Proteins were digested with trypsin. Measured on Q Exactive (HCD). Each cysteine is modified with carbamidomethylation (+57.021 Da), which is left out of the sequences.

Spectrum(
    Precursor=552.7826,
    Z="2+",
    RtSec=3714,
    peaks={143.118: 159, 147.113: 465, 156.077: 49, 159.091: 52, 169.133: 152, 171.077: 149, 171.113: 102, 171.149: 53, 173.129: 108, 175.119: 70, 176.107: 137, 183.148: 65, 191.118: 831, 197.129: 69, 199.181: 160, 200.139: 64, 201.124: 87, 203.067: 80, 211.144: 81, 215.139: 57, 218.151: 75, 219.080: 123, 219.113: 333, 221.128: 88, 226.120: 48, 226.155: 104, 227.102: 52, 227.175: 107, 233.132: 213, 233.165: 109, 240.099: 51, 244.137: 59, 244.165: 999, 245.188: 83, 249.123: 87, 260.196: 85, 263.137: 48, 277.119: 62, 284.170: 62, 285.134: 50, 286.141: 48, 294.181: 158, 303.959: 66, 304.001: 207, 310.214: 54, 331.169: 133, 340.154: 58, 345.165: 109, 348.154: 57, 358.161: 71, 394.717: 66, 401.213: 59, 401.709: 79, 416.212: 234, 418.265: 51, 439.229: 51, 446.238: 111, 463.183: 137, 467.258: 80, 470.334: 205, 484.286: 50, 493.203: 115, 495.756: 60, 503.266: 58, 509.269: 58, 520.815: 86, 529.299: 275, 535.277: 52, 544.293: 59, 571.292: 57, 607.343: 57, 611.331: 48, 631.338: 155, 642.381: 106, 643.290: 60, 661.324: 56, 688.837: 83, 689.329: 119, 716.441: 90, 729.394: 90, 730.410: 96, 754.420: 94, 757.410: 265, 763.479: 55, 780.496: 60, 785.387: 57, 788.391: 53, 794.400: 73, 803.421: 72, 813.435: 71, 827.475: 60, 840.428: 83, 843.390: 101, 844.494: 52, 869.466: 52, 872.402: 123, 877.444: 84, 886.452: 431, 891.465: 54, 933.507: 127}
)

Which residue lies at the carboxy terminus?
K (lysine).

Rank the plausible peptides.
AFEDIIGDPK
P(correct): 0.99

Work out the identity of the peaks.
y1 at 147.11; y2 at 244.17; y4 at 416.21; y5 at 529.30; y6 at 642.38; y7 at 757.41; y8 at 886.45; b2 at 219.11; b3 at 348.15; b4 at 463.18; y2-H2O at 226.16; b8-H2O at 843.39; a2 at 191.12; IGD internal at 286.14; EDI internal at 358.16

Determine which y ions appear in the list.
y1, y2, y4, y5, y6, y7 and y8.

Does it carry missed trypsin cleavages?
There are none.

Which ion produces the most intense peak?
The peak at m/z 244.165 is y2: the last 2 residues (PK), charge 1+.